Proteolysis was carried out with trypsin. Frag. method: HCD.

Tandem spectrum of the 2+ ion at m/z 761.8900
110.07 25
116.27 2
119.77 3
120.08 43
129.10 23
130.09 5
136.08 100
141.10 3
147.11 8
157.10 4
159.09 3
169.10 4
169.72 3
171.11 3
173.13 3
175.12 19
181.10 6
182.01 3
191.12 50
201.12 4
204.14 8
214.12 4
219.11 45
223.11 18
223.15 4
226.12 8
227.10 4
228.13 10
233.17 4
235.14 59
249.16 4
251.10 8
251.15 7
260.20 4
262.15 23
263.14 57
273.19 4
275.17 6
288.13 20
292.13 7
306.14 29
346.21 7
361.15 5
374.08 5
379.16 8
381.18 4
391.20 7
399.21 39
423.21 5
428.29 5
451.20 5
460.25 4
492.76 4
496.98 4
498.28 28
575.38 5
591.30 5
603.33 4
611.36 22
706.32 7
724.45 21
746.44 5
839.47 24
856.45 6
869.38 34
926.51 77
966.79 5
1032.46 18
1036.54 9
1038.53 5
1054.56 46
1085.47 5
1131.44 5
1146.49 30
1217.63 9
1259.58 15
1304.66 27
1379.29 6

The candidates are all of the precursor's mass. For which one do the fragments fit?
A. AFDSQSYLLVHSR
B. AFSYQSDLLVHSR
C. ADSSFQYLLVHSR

Pick B, AFSYQSDLLVHSR.

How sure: confident
Fragment annotation: Y immonium 136.08; y8 926.51; a2 191.12; y9 1054.56; b2 219.11; F immonium 120.08; y3 399.21; b3 306.14; y4 498.28; y11 1304.66; H immonium 110.07; y7 839.47; y2 262.15; y5 611.36; y6 724.45; b3-H2O 288.13; y1 175.12; int. SY-CO 223.11; y10 1217.63; int. SYQ 379.16; int. SY 251.10; int. YQ 292.13; int. SYQ-H2O 361.15; b4-H2O 451.20